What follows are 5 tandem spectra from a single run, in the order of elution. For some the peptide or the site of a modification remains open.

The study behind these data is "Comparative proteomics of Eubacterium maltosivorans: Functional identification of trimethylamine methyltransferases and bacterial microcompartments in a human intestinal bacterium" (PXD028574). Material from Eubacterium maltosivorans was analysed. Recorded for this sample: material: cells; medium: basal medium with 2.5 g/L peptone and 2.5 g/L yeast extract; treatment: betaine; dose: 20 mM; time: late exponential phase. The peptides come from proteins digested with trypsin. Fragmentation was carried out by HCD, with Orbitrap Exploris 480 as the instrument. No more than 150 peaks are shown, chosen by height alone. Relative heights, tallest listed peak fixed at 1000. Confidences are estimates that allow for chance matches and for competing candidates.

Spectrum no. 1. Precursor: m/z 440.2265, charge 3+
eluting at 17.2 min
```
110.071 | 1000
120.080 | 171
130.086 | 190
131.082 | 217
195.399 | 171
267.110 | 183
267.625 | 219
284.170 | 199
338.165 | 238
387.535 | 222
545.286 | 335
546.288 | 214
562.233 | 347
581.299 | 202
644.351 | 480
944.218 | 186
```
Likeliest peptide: ASHEHLVNFHK
Chance of being right: 90%
Mods: none
Chemical formula: C59H87N19O16
Error: -0.1 ppm
Organism: Eubacterium maltosivorans
Observed mass: 1317.658 Da
Residues the ladder does not order: A1-S2, H3-H5, N8-F9, H10-K11
Matched peaks:
110.07: imm. H
120.08: imm. F
130.09: y1-NH3
131.08: a2
267.11: int. HE
284.17: y2
338.17: b6²⁺
387.54: y9³⁺
545.29: y4
546.29: y4 iso1
562.23: b5
644.35: y5

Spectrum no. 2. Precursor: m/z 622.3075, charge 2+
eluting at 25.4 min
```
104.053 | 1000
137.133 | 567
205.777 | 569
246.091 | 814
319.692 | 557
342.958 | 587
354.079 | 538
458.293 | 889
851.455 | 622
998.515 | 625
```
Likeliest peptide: MNFTYEPLTK
Chance of being right: 90%
Mods: none
Chemical formula: C57H86N12O17S
Error: +4.0 ppm
Organism: Eubacterium maltosivorans
Observed mass: 1242.600 Da
Residues the ladder does not order: M1-N2, T4-E6, P7-K10
Matched peaks:
104.05: imm. M
246.09: b2
458.29: y4
851.46: y7
998.52: y8

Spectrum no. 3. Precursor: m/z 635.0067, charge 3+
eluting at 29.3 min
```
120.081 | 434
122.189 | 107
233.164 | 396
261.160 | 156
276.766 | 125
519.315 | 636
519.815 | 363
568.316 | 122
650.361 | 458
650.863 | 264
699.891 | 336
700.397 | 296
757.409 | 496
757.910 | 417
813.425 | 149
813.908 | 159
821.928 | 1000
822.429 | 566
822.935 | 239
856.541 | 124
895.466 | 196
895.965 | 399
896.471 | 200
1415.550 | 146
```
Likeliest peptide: LFEDVFDGKVPERVPR
Chance of being right: 90%
Mods: none
Chemical formula: C87H135N23O25
Error: -0.9 ppm
Organism: Eubacterium maltosivorans
Observed mass: 1901.998 Da
Residues the ladder does not order: F6-D7, G8-R16
Matched peaks:
120.08: imm. F
233.16: a2
261.16: b2
519.32: y9²⁺
519.82: y9²⁺ iso1
568.32: y10-NH3²⁺
650.36: y11²⁺
650.86: y11²⁺ iso1
699.89: y12²⁺
700.40: y12²⁺ iso1
757.41: y13²⁺
757.91: y13²⁺ iso1
813.43: y14-NH3²⁺
821.93: y14²⁺
822.43: y14²⁺ iso1
822.94: y14²⁺ iso2
895.47: y15²⁺
895.97: y15²⁺ iso1
896.47: y15²⁺ iso2

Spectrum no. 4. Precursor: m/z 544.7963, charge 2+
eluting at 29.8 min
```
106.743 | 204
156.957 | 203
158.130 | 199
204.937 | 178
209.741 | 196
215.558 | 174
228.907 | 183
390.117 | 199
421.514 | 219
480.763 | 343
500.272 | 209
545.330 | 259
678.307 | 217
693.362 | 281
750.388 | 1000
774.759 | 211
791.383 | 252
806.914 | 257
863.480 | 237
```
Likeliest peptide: AGPLGNFLSGR
Chance of being right: 90%
Mods: none
Chemical formula: C48H77N15O14
Error: +0.6 ppm
Organism: Eubacterium maltosivorans
Observed mass: 1087.578 Da
Residues the ladder does not order: A1-G2, N6-R11
Matched peaks:
480.76: y9²⁺
500.27: y10-H2O²⁺
693.36: y6
750.39: y7
863.48: y8

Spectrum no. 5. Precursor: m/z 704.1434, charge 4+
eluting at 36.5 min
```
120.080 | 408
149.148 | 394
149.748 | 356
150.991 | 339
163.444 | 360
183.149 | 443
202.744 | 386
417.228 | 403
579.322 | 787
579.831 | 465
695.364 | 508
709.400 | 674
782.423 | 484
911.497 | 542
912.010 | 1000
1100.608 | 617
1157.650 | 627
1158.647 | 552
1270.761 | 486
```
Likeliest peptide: AGIKNPNSPIGSFLFLGPTGVGKTELAK
Chance of being right: 60%
Runners-up: other, 40%
Observed mass: 2812.544 Da
Matched peaks:
120.08: imm. F
579.32: y12²⁺
709.40: y14²⁺
782.42: b8
911.50: y18²⁺
1100.61: y11
1157.65: y12
1158.65: y12 iso1
1270.76: y13